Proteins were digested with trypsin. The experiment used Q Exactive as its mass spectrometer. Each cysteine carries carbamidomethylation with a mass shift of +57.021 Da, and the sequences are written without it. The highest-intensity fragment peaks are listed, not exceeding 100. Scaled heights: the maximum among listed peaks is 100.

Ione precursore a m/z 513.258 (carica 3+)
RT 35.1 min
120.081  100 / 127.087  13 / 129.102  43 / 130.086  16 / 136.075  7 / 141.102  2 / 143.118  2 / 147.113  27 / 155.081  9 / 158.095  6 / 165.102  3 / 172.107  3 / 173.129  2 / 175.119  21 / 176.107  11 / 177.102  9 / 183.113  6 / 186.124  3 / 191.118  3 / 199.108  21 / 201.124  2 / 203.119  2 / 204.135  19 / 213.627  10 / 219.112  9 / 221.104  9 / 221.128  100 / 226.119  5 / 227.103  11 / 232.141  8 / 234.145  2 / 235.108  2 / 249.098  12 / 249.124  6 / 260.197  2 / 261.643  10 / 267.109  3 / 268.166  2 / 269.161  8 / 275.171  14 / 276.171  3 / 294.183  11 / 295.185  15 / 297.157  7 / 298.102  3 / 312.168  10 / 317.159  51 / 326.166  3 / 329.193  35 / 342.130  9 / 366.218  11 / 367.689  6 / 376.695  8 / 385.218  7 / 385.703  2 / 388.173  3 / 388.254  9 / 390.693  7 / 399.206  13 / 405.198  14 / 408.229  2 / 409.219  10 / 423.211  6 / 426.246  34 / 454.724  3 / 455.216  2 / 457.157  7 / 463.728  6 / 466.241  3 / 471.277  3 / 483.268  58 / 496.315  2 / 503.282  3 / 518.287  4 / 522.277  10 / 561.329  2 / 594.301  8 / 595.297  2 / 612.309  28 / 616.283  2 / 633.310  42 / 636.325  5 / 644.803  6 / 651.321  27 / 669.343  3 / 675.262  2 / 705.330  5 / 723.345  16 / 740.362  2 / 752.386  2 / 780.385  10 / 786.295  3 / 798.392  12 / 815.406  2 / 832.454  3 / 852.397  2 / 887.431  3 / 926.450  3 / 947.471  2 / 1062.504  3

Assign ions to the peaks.
y1+ +R at 175.119; y2+ +G at 232.141; y3+ +P at 329.193; y3++ at 165.102; y4+ +P at 426.246; y4++ at 213.627; y5+ +G at 483.268; y6+ +E at 612.309; y7+ +Q at 740.362; y8+ +F at 887.431; y11++ +RLD at 636.325; b2+ +EH at 267.109; b3+ +R at 423.211; b5+ +LD at 651.321; b5++ at 326.166; b6+ +F at 798.392; b7+ +Q at 926.450; b7++ at 463.728; y1-NH3+ at 158.095; y3-NH3+ at 312.168; y4-NH3+ at 409.219; y5-NH3+ at 466.241; y6-H2O+ at 594.301; y7-NH3+ at 723.345; b2-H2O+ at 249.098; b3-H2O+ at 405.198; b4-H2O+ at 518.287; b5-H2O+ at 633.310; b5-H2O++ at 317.159; b6-H2O+ at 780.385; b6-H2O++ at 390.693; b7-H2O++ at 454.724; b7-NH3++ at 455.216; b11-H2O++ at 644.803; internal GP-CO at 127.087; internal GP at 155.081; internal RLD at 385.218; internal HRLD at 522.277; Imm-F at 120.081

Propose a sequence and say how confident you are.
EHRLDFQEGPPGR 0.90
Likely also present: TFPEDDSNKDLAGK, charge 3, m/z 512.91; its peaks: y1+ at 147.113; y2+ at 204.135; b2+ at 249.124; y3+ at 275.171; y4+ at 388.254; y5+ at 503.282; y8+ at 832.454; y10+ at 1062.504